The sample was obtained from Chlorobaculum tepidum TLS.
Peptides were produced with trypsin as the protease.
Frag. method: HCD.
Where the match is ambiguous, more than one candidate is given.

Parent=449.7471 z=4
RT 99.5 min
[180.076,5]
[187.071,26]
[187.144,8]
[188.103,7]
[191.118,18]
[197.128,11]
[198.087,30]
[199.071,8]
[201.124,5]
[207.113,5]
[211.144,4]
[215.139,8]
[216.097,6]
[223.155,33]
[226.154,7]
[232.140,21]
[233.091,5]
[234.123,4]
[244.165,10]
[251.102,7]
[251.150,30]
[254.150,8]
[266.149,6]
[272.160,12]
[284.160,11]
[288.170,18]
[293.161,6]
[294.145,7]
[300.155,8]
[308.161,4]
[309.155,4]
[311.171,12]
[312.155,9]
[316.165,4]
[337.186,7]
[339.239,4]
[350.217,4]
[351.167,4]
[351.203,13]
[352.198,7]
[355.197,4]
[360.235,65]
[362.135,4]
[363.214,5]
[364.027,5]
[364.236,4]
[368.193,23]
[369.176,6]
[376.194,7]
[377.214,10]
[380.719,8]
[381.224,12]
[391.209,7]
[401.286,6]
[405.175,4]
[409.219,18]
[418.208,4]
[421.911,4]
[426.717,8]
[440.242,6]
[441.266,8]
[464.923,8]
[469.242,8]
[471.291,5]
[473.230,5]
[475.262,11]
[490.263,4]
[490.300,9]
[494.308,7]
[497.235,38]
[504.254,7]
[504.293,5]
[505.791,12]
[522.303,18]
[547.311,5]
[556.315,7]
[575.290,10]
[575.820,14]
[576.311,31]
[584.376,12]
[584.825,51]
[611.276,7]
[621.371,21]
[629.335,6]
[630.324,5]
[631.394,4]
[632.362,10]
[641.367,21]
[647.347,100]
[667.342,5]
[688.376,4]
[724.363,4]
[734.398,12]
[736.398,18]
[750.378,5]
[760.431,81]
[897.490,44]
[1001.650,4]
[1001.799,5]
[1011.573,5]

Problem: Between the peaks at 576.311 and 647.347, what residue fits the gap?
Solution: Between the peaks lies a gap of 71.036, matching alanine (A), for which the residue mass is 71.037.

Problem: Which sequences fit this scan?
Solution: QSIGELGTIHIATDKGR (99%)

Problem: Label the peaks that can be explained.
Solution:
232.140,y2
360.235,y3
475.262,y4
576.311,y5
647.347,y6
760.431,y7
380.719,y7^2+
254.150,y7^3+
897.490,y8
505.791,y9^2+
556.315,y10^2+
584.825,y11^2+
641.367,y12^2+
734.398,y14^2+
216.097,b2
629.335,y6-H2O
630.324,y6-NH3
440.242,y8-H2O^2+
547.311,y10-H2O^2+
575.820,y11-H2O^2+
632.362,y12-H2O^2+
198.087,b2-H2O
199.071,b2-NH3
311.171,b3-H2O
312.155,b3-NH3
368.193,b4-H2O
369.176,b4-NH3
497.235,b5-H2O
667.342,b7-H2O
188.103,a2
187.071,GE internal
187.144,TI-CO internal
197.128,TI-H2O internal
201.124,SI internal
215.139,TI internal
223.155,IH-CO internal
251.150,IH internal
272.160,LGT internal
300.155,IGE internal
352.198,TIH internal
364.236,IHI internal
409.219,GTIH internal

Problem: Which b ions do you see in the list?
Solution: b2.

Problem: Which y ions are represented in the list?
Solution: y2, y3, y4, y5, y6, y7, y8, y9, y10, y11, y12 and y14.

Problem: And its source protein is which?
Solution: Beta sliding clamp (dnaN, Q8KGG7), residues 93 to 109.